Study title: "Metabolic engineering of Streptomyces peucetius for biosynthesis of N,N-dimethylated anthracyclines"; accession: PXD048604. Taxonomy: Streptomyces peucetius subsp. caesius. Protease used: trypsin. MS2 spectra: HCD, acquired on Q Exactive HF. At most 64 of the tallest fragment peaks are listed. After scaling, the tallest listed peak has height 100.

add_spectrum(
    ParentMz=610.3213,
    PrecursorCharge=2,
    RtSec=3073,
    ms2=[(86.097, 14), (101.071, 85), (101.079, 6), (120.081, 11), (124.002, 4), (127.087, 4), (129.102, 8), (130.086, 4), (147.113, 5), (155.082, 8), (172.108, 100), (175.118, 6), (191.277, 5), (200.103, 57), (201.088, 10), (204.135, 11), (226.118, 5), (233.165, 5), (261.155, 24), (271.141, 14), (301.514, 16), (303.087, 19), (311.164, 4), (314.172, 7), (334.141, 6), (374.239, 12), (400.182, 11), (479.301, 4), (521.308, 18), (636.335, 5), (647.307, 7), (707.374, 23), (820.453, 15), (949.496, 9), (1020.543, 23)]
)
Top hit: [+57.0215]-AAAEIADFLGGK, medium
Measured neutral mass: 1218.628 Da
Peak assignments:
* 86.097 = immonium L/I
* 101.071 = a1
* 120.081 = immonium F
* 129.102 = y1-H2O
* 130.086 = y1-NH3
* 147.113 = y1
* 172.108 = a2
* 200.103 = b2
* 201.088 = internal AE
* 204.135 = y2
* 261.155 = y3
* 271.141 = b3
* 314.172 = internal AEI
* 334.141 = internal ADF
* 374.239 = y4
* 400.182 = b4
* 521.308 = y5
* 636.335 = y6
* 707.374 = y7
* 820.453 = y8
* 949.496 = y9
* 1020.543 = y10